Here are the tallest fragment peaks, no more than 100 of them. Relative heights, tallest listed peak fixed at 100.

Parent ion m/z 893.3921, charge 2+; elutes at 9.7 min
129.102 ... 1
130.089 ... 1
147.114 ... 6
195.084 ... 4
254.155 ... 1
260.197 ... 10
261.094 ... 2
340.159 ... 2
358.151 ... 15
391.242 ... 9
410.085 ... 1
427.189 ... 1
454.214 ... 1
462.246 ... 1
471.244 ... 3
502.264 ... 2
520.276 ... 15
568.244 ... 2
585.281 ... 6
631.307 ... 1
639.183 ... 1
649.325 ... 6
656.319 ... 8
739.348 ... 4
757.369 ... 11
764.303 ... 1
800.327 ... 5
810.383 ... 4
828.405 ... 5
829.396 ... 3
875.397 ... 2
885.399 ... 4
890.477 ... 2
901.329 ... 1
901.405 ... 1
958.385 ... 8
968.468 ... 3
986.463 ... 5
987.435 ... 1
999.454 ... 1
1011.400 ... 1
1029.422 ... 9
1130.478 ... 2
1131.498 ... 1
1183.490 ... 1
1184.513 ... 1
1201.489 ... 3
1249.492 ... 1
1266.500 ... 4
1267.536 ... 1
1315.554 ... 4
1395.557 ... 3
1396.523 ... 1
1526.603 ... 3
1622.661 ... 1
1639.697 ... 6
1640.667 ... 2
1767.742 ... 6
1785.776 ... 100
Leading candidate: GHYLNATAGTC(triox)EEMIK 45%; alternatively GHYLNATAGTC(triox)EEMLK 45%
What each peak is (top candidate):
y(1) 147.114
y(2) 260.197
y(3) 391.242
y(4) 520.276
y(5) 649.325
y(6) 800.327
y(8) 958.385
y(9) 1029.422
y(10) 1130.478
y(11) 1201.489
y(12) 1315.554
b(2) 195.084
b(3) 358.151
b(4) 471.244
b(5) 585.281
b(6) 656.319
b(7) 757.369
b(8) 828.405
b(10) 986.463
b(12) 1266.500
b(13) 1395.557
b(14) 1526.603
b(15) 1639.697
y(1)-H2O 129.102
y(1)-NH3 130.089
y(4)-H2O 502.264
y(5)-H2O 631.307
y(9)-H2O 1011.400
y(11)-H2O 1183.490
b(5)-NH3 568.244
b(7)-H2O 739.348
b(8)-H2O 810.383
b(10)-H2O 968.468
b(12)-NH3 1249.492
b(15)-NH3 1622.661
internal-EM 261.094

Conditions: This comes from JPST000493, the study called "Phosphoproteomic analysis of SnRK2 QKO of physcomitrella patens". Conditions of this sample: organism: Physcomitrella patens. Protease for the digest: trypsin. The mass spectrometer was TripleTOF 5600.